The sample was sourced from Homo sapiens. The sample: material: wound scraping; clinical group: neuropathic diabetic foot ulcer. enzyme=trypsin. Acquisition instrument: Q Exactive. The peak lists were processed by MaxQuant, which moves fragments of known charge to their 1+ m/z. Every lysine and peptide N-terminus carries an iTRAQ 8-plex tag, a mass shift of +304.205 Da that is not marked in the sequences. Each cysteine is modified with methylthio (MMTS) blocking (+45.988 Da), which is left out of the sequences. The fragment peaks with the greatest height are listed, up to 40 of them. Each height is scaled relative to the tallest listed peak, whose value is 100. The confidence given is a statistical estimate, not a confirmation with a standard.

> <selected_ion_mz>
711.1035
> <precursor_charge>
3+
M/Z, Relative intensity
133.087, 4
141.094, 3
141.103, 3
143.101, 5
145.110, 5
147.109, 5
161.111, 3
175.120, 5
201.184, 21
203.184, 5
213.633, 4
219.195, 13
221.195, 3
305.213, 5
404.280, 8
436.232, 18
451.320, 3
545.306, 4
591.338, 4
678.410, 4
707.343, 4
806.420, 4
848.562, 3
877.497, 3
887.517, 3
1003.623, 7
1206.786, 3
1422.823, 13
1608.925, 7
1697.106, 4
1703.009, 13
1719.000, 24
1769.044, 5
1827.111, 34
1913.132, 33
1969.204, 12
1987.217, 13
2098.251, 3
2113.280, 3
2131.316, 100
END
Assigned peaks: y1 (175.12); cleaved tag (305.21); y4 (436.23); y8 (806.42); precursor (2131.32)
Matches: {"GKVKVGVN[+0.9840]GFGR": "85%"}
Modified residues: deamidation on N8 | Molecular formula: C75[13C]21H163N26[15N]3O24 | Calculated mass: 2130.3041 Da | Error: -7.2 ppm | Cleavages seen: 3 of 11 | From protein: Glyceraldehyde-3-phosphate dehydrogenase (GAPDH, P04406)